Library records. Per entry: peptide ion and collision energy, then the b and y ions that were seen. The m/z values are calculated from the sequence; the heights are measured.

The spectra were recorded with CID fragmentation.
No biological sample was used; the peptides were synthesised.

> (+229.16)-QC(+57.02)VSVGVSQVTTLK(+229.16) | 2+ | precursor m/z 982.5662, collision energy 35
358.23|176 [b1]  376.28|364 [y1]
489.36|212 [y2]  518.26|341 [b2]
590.41|270 [y3]  617.33|376 [b3]
674.41|35 [y11++]  691.46|435 [y4]
704.36|552 [b4]  790.52|223 [y5]
803.43|482 [b5]  803.96|141 [y13++]
860.45|470 [b6]  918.58|165 [y6]
959.52|494 [b7]  1005.61|576 [y7]
1046.55|153 [b8]  1104.68|153 [y8]
1161.70|999 [y9]  1174.61|212 [b9]
1260.77|235 [y10]  1273.68|294 [b10]
1347.80|540 [y11]  1374.72|141 [b11]
1446.87|129 [y12]  1475.77|82 [b12]
1588.86|141 [b13]  1606.90|212 [y13]

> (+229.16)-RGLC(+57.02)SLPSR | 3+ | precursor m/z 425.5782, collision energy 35
131.58|30 [y2++]  175.12|330 [y1]
180.11|50 [y3++]  193.64|60 [b1++]
222.15|60 [b2++]  262.15|40 [y2]
278.69|80 [b3++]  358.71|120 [b4++]
359.20|999 [y3]  360.18|170 [y6++]
386.27|60 [b1]  402.22|420 [b5++]
443.29|60 [b2]  445.23|140 [y8++]
458.77|679 [b6++]  472.29|210 [y4]
507.29|200 [b7++]  550.81|929 [b8++]
556.38|50 [b3]  559.32|659 [y5]
719.35|80 [y6]  803.44|30 [b5]
832.43|30 [y7]  889.46|50 [y8]
916.52|60 [b6]

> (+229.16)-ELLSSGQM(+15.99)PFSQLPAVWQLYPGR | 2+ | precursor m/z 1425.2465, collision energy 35
472.30|81 [b2]  492.26|81 [y4]
585.38|135 [b3]  605.34|54 [y5]
672.41|108 [b4]  733.40|108 [y6]
759.45|81 [b5]  816.47|54 [b6]
919.48|378 [y7]  944.53|324 [b7]
1018.55|108 [y8]  1089.58|54 [y9]
1091.56|189 [b8]  1186.64|999 [y10]
1188.61|54 [b9]  1299.72|243 [y11]
1335.68|54 [b10]  1514.81|162 [y13]
1550.77|81 [b12]  1661.88|27 [y14]
1663.86|216 [b13]  1758.93|486 [y15]
1760.91|54 [b14]  1831.95|27 [b15]
1905.97|54 [y16]  1931.01|81 [b16]

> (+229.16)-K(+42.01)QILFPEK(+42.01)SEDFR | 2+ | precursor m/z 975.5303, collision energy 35
322.19|450 [y2]  400.28|310 [b1]
437.21|40 [y3]  528.33|480 [b2]
566.26|10 [y4]  641.42|529 [b3]
653.29|60 [y5]  754.50|829 [b4]
823.39|300 [y6]  901.57|939 [b5]
952.44|40 [y7]  998.62|10 [b6]
1049.49|999 [y8]  1127.67|150 [b7]
1196.56|569 [y9]  1297.77|70 [b8]
1309.64|460 [y10]  1384.80|20 [b9]
1422.73|210 [y11]  1513.85|40 [b10]
1550.78|190 [y12]  1628.87|480 [b11]
1775.94|40 [b12]

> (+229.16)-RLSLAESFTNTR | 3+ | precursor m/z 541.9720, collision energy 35
175.12|80 [y1]  193.64|40 [b1++]
250.18|20 [b2++]  276.17|60 [y2]
293.70|120 [b3++]  319.67|30 [y5++]
350.24|90 [b4++]  363.18|30 [y6++]
385.76|200 [b5++]  386.27|130 [b1]
390.21|140 [y3]  427.70|20 [y7++]
450.28|619 [b6++]  463.22|20 [y8++]
491.26|490 [y4]  493.80|430 [b7++]
499.36|30 [b2]  519.76|40 [y9++]
567.33|280 [b8++]  586.39|50 [b3]
617.85|290 [b9++]  638.33|350 [y5]
674.87|559 [b10++]  699.47|90 [b4]
725.36|999 [y6]  770.51|80 [b5]
854.40|230 [y7]  899.55|70 [b6]
925.44|160 [y8]  986.58|50 [b7]
1038.52|30 [y9]  1125.55|30 [y10]
1133.65|10 [b8]  1238.64|10 [y11]

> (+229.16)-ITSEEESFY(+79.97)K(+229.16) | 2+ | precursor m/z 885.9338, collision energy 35
343.25|390 [b1]  376.28|250 [y1]
444.30|230 [b2]  531.33|110 [b3]
619.31|310 [y2]  660.38|480 [b4]
714.81|10 [y9++]  766.37|250 [y3]
789.42|619 [b5]  853.41|999 [y4]
918.46|789 [b6]  982.45|110 [y5]
1005.49|220 [b7]  1111.49|90 [y6]
1152.56|120 [b8]  1240.53|30 [y7]
1327.57|310 [y8]  1395.59|140 [b9]
1428.61|480 [y9]

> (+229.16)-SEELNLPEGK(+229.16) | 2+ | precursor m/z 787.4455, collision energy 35
317.20|30 [b1]  376.28|40 [y1]
433.30|290 [y2]  446.24|120 [b2]
562.34|30 [y3]  575.29|270 [b3]
659.39|999 [y4]  688.37|170 [b4]
772.48|200 [y5]  802.41|480 [b5]
886.52|190 [y6]  915.50|659 [b6]
999.60|180 [y7]  1012.55|20 [b7]
1128.65|100 [y8]  1141.59|170 [b8]
1198.62|30 [b9]  1257.69|40 [y9]

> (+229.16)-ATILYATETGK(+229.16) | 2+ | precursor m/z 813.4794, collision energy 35
301.21|160 [b1]  376.28|230 [y1]
402.26|260 [b2]  433.30|260 [y2]
515.34|529 [b3]  534.34|350 [y3]
612.86|10 [y9++]  628.42|609 [b4]
663.39|290 [y4]  764.44|609 [y5]
791.49|999 [b5]  835.47|519 [y6]
862.52|360 [b6]  963.57|180 [b7]
998.54|869 [y7]  1092.61|190 [b8]
1111.62|519 [y8]  1193.66|120 [b9]
1224.70|120 [y9]  1250.68|40 [b10]
1325.75|190 [y10]

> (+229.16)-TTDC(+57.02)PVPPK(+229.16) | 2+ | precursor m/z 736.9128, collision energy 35
331.22|40 [b1]  376.28|380 [y1]
432.27|30 [b2]  473.33|110 [y2]
547.29|829 [b3]  570.38|999 [y3]
571.81|320 [y8++]  669.45|50 [y4]
707.32|250 [b4]  766.50|100 [y5]
804.38|60 [b5]  903.44|689 [b6]
926.53|410 [y6]  1000.50|20 [b7]
1041.56|20 [y7]  1142.61|30 [y8]

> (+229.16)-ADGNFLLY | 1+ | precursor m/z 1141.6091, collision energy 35
416.23|120 [b2]  473.26|20 [b3]
587.30|110 [b4]  734.37|320 [b5]
847.45|729 [b6]  960.54|999 [b7]

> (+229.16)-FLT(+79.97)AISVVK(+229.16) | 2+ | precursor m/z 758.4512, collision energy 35
376.28|290 [y1]  377.24|200 [b1]
475.34|240 [y2]  490.32|190 [b2]
574.41|370 [y3]  661.44|619 [y4]
671.34|30 [b3]  742.37|40 [b4]
774.53|290 [y5]  845.57|999 [y6]
855.46|330 [b5]  942.49|10 [b6]
1026.58|30 [y7]  1041.56|110 [b7]
1139.66|30 [y8]  1140.63|120 [b8]

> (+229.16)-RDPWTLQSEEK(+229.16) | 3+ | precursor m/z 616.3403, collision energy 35
193.64|30 [b1++]  251.15|340 [b2++]
299.68|20 [b3++]  361.20|10 [y4++]
376.28|360 [y1]  386.27|70 [b1]
392.72|70 [b4++]  425.23|30 [y5++]
443.24|190 [b5++]  481.77|60 [y6++]
499.78|320 [b6++]  501.30|729 [b2]
505.32|500 [y2]  563.81|999 [b7++]
598.35|130 [b3]  607.33|130 [b8++]
634.36|340 [y3]  671.85|400 [b9++]
673.86|619 [y9++]  721.39|969 [y4]
736.37|250 [b10++]  784.43|40 [b4]
849.45|270 [y5]  885.48|30 [b5]
962.54|140 [y6]  998.56|80 [b6]
1063.58|90 [y7]  1126.62|40 [b7]
1346.72|160 [y9]

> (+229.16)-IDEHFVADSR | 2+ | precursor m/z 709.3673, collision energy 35
262.15|500 [y2]  343.25|40 [b1]
377.18|10 [y3]  416.21|20 [y7++]
436.23|50 [b5++]  448.22|30 [y4]
458.28|250 [b2]  480.73|20 [y8++]
485.76|20 [b6++]  521.28|30 [b7++]
538.24|10 [y9++]  547.28|20 [y5]
578.80|40 [b8++]  587.32|110 [b3]
622.31|10 [b9++]  694.35|70 [y6]
724.38|60 [b4]  831.41|160 [y7]
871.45|60 [b5]  960.45|280 [y8]
970.52|110 [b6]  1041.56|70 [b7]
1075.48|100 [y9]  1156.58|999 [b8]
1243.62|40 [b9]